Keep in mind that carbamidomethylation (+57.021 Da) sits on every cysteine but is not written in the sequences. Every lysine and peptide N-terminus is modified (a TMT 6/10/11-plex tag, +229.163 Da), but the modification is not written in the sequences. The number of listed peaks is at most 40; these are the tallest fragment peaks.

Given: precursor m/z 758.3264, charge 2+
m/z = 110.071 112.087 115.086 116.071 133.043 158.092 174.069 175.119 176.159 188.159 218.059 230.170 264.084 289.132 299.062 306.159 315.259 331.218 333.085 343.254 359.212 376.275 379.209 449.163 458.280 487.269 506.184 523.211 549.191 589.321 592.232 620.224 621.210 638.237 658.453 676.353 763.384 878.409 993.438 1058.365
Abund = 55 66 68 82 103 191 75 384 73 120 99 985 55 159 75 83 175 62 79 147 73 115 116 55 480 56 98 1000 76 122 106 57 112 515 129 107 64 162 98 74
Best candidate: IDMSSN[+0.9840]N[+0.9840]GCMR (confident)
Modifications: deamidation on N6 and deamidation on N7; Formula: C55[13C]4H99N16[15N]O23S3; Theoretical neutral mass: 1514.6366 Da; Precursor error: +1.1 ppm; Intensity explained: 79%; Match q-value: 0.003; Species: Homo sapiens; Order not fixed by the main ion series: G8-C9
Identified fragments: 112.087: R-NH3 immonium, 133.043: C(cam) immonium, 158.092: y1-NH3, 175.119: y1, 218.059: GC internal, 230.170: cleaved tag, 289.132: y2-NH3, 306.159: y2, 315.259: a1, 333.085: N[+0.9840]GC internal, 343.254: b1, 449.163: y3-NH3, 458.280: b2, 506.184: y4-NH3, 523.211: y4, 589.321: b3, 621.210: y5-NH3, 638.237: y5, 676.353: b4, 763.384: b5, 878.409: b6, 993.438: b7, 1058.365: y9

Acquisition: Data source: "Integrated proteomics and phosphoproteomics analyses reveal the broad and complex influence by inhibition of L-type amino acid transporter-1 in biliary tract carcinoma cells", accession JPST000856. Sampled organism(s): Homo sapiens. Sample conditions: strain: KKU-213; material: biliary tract cancer cells; extract: whole proteome. The digest was prepared with trypsin. MS/MS acquired on Q Exactive.